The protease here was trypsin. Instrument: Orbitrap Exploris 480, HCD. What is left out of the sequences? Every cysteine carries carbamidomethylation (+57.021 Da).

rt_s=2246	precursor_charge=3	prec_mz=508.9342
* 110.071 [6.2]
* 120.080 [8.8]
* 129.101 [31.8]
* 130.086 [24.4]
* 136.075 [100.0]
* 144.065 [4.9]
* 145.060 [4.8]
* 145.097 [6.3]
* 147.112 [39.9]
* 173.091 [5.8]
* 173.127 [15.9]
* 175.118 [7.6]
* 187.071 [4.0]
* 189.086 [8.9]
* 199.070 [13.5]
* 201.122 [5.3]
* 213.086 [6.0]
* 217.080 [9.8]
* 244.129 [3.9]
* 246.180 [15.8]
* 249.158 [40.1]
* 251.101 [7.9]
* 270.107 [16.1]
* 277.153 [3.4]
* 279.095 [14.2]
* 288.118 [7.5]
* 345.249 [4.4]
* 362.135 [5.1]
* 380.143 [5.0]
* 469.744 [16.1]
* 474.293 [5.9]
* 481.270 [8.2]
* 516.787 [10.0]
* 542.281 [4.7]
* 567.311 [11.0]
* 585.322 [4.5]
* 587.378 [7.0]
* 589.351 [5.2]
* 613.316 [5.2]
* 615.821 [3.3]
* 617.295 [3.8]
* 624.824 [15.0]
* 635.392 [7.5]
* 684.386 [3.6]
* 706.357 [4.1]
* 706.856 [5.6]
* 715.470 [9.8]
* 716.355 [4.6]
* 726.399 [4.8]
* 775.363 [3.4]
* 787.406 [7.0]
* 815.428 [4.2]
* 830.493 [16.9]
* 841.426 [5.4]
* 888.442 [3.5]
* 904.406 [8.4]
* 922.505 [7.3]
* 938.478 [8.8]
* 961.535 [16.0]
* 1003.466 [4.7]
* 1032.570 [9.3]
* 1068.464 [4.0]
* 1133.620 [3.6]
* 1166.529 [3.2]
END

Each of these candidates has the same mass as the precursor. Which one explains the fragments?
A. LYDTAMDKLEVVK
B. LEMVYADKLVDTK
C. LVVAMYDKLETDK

A; LYDTAMDKLEVVK.

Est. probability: 99%
Marked peaks:
y(1)-H2O 129.101
y(1)-NH3 130.086
imm. Y 136.075
int. TA-CO 145.097
y(1) 147.112
int. TA 173.091
y(3)++ 173.127
int. DT-CO 189.086
int. DT-H2O 199.070
int. DT 217.080
int. DK 244.129
y(2) 246.180
a(2) 249.158
int. YD-CO 251.101
int. DTA-H2O 270.107
b(2) 277.153
int. YD 279.095
int. DTA 288.118
y(3) 345.249
int. YDT-H2O 362.135
int. YDT 380.143
y(4) 474.293
y(8)++ 481.270
y(9)++ 516.787
y(10)++ 567.311
y(5) 587.378
y(11)-H2O++ 615.821
y(11)++ 624.824
y(12)++ 706.357
y(12)++ 13C 706.856
y(6) 715.470
y(7) 830.493
y(8) 961.535
y(9) 1032.570
y(10) 1133.620